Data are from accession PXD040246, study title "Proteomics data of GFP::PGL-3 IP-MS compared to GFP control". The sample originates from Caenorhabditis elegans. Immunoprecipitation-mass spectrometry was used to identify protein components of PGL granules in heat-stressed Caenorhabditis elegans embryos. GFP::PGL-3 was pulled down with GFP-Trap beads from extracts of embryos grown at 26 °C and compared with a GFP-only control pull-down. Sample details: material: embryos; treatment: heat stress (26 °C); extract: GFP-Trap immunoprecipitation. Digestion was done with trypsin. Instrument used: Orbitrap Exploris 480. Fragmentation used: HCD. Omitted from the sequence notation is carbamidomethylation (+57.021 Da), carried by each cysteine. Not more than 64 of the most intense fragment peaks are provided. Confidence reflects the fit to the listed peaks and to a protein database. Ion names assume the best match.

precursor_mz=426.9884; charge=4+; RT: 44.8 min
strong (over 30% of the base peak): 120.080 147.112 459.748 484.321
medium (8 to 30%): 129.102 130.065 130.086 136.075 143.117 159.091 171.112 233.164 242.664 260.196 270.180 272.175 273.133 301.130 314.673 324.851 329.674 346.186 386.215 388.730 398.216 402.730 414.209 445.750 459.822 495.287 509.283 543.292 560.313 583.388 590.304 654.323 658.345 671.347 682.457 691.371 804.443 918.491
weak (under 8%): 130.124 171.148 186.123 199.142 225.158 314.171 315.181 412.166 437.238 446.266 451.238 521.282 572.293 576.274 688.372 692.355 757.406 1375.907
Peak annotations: {"b8++": 459.748, "imm F": 120.080, "y1": 147.112, "y4": 560.313, "a2": 233.164, "y5-NH3": 671.347, "imm W": 159.091, "int. GI-CO": 143.117, "int. GI": 171.112, "y2": 260.196, "y1-H2O": 129.102, "int. NW": 301.130, "b6": 691.371, "b9++": 509.283, "b7": 804.443, "b7++": 402.730, "y1-NH3": 130.086, "int. NW-CO": 273.133, "b8": 918.491, "b6++": 346.186, "int. NWI": 414.209, "b3": 398.216, "y4-NH3": 543.292, "y5": 688.372, "b8-NH3++": 451.238}
Peptide call: FLHVHGINVQNWIK, 99%
Mods: none
Molecular formula: C81H121N23O18
Calculated monoisotopic mass: 1703.9260 Da
Precursor mass error: -0.9 ppm
Share of listed intensity explained: 58%
Bonds covered: 8 of 13
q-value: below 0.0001
Protein: Pre-mRNA-splicing factor Syf1/CRNKL1-like C-terminal HAT-repeats domain-containing protein (syf-3, A9D4S6)
Location: 213-226
Residues the ladder does not order: F1-H3, V4-G6, N11-W12